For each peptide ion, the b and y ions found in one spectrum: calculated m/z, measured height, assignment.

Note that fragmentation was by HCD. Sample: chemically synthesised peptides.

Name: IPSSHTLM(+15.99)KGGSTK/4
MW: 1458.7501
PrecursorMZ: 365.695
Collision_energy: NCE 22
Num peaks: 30
147.113 1 y1
211.144 1 b2
225.121 1 y5^2+
248.160 1 y2
261.637 1 b5^2+
312.161 1 b6^2+
313.504 1 y9^3+
335.193 1 y3
337.848 1 b9^3+
359.190 1 y10^3+
362.687 1 y7^2+
388.201 1 y11^3+
392.214 1 y4
404.873 1 b12^3+
417.212 7 y12^3+
419.229 1 y8^2+
438.555 1 b13^3+
449.235 4 y5
449.563 100 y13^3+
469.752 2 y9^2+
506.268 1 b9^2+
522.267 1 b5
538.282 2 y10^2+
577.330 1 y6
581.798 4 y11^2+
623.315 1 b6
625.314 9 y12^2+
724.366 1 y7
837.450 1 y8
938.498 1 y9

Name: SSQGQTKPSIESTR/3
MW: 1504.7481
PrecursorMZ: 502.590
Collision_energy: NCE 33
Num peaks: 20
175.071 22 b2
175.119 12 y1
276.167 3 y2
303.130 3 b3
360.151 2 b4
363.199 19 y3
395.209 24 y7^2+
459.256 14 y8^2+
492.241 28 y4
509.780 10 y9^2+
572.286 3 b11^2+
573.809 9 y10^2+
602.320 100 y11^2+
605.325 11 y5
666.349 30 y12^2+
692.357 16 y6
709.865 12 y13^2+
789.410 92 y7
917.505 6 y8
1018.553 7 y9

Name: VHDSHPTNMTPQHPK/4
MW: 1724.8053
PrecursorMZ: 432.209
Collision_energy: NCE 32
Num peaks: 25
147.113 8 y1
191.116 2 y3^2+
237.135 34 b2
244.166 40 y2
288.630 3 b5^2+
303.672 19 y5^2+
337.156 2 b6^2+
352.162 8 b3
374.166 1 b10^3+
381.224 25 y3
387.680 12 b7^2+
439.194 4 b4
444.702 100 b8^2+
509.283 8 y4
510.222 10 b9^2+
560.746 1 b10^2+
576.253 21 b5
606.336 78 y5
707.383 4 y6
774.353 2 b7
790.357 1 b14^2+
838.424 2 y7
888.396 8 b8
952.467 1 y8
1019.436 1 b9

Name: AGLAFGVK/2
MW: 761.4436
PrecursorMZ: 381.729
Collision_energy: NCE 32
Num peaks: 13
129.066 32 b2
147.113 49 y1
225.639 1 y4^2+
242.150 38 b3
246.181 23 y2
261.158 1 y5^2+
303.203 64 y3
313.187 2 b4
317.700 2 y6^2+
450.271 73 y4
521.308 100 y5
634.392 19 y6
691.414 43 y7

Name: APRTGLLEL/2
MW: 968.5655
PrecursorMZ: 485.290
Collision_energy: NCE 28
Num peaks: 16
132.102 29 y1
169.097 1 b2
261.145 9 y2
298.679 3 b6^2+
325.198 2 b3
355.221 7 b7^2+
374.229 2 y3
419.743 16 b8^2+
426.246 1 b4
449.771 1 y8^2+
483.267 2 b5
596.352 48 b6
709.436 100 b7
801.483 2 y7
838.478 68 b8
898.536 1 y8

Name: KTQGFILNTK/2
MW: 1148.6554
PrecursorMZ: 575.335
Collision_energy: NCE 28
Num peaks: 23
147.113 29 y1
230.150 34 b2
248.160 41 y2
358.208 11 b3
362.203 42 y3
368.224 1 y6^2+
394.737 2 b7^2+
415.230 3 b4
451.758 14 b8^2+
460.764 5 y8^2+
475.287 40 y4
502.282 10 b9^2+
511.287 8 y9^2+
562.298 13 b5
588.372 25 y5
675.382 28 b6
735.440 13 y6
788.466 27 b7
792.461 61 y7
902.509 29 b8
920.520 56 y8
1003.557 27 b9
1021.568 100 y9

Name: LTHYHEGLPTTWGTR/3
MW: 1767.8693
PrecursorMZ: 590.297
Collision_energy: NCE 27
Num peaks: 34
175.119 2 y1
215.139 4 b2
260.137 2 y4^2+
276.167 1 y2
310.661 2 y5^2+
326.664 1 b5^2+
333.188 10 y3
352.198 3 b3
391.185 6 b6^2+
409.711 100 y7^2+
419.696 34 b7^2+
466.253 2 y8^2+
476.238 50 b8^2+
515.261 3 b4
519.267 21 y4
524.764 5 b9^2+
559.285 1 y10^2+
575.288 5 b10^2+
620.315 25 y5
625.812 2 b11^2+
627.815 3 y11^2+
652.320 5 b5
709.347 6 y12^2+
721.363 21 y6
777.876 12 y13^2+
781.363 3 b6
818.416 75 y7
828.400 5 y14^2+
838.384 18 b7
931.500 1 y8
951.468 45 b8
988.521 5 y9
1117.564 1 y10
1254.623 1 y11

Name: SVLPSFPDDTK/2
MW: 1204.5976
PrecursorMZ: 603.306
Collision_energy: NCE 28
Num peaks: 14
147.113 1 y1
187.108 51 b2
248.160 11 y2
300.192 13 b3
361.671 1 y6^2+
363.187 2 y3
397.245 1 b4
453.714 74 y8^2+
510.256 27 y9^2+
575.267 20 y5
722.336 9 y6
809.368 15 y7
906.420 100 y8
1019.504 11 y9

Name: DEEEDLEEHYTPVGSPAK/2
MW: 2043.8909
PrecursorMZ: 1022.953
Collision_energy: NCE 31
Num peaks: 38
147.113 25 y1
218.150 14 y2
245.077 33 b2
315.203 100 y3
374.119 38 b3
402.235 16 y4
459.256 32 y5
503.162 10 b4
528.777 5 y10^2+
558.325 4 y6
593.299 3 y11^2+
618.189 28 b5
655.377 86 y7
657.820 4 y12^2+
714.362 16 y13^2+
731.273 14 b6
744.294 2 b12^2+
756.425 35 y8
771.875 10 y14^2+
836.397 9 y15^2+
860.316 11 b7
900.918 12 y16^2+
919.488 33 y9
965.439 7 y17^2+
989.358 8 b8
1056.547 33 y10
1126.417 24 b9
1185.590 27 y11
1289.480 20 b10
1314.632 23 y12
1390.528 28 b11
1427.717 6 y13
1487.581 2 b12
1542.743 7 y14
1586.649 10 b13
1643.671 4 b14
1671.786 3 y15
1730.703 7 b15

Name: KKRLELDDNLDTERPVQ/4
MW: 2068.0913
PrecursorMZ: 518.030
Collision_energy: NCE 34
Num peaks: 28
129.102 16 b2^2+
147.076 29 y1
246.145 1 y2
328.216 1 b5^2+
343.198 4 y3
365.198 2 y6^2+
384.758 3 b6^2+
413.298 1 b3
442.272 10 b7^2+
481.260 1 b12^3+
499.299 10 y4
499.785 27 b8^2+
556.807 100 b9^2+
576.308 7 b14^3+
608.659 2 b15^3+
613.349 14 b10^2+
628.341 15 y5
641.681 2 b16^3+
655.425 2 b5
670.862 8 b11^2+
721.386 1 b12^2+
729.389 33 y6
768.509 2 b6
844.416 19 y7
863.958 1 b14^2+
883.536 2 b7
998.563 3 b8
1112.606 2 b9

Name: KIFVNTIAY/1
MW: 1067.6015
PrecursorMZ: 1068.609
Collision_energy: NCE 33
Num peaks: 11
182.081 3 y1
242.186 13 b2
253.118 5 y2
366.202 4 y3
389.255 42 b3
467.250 4 y4
488.323 73 b4
602.366 36 b5
703.414 69 b6
816.498 100 b7
887.535 59 b8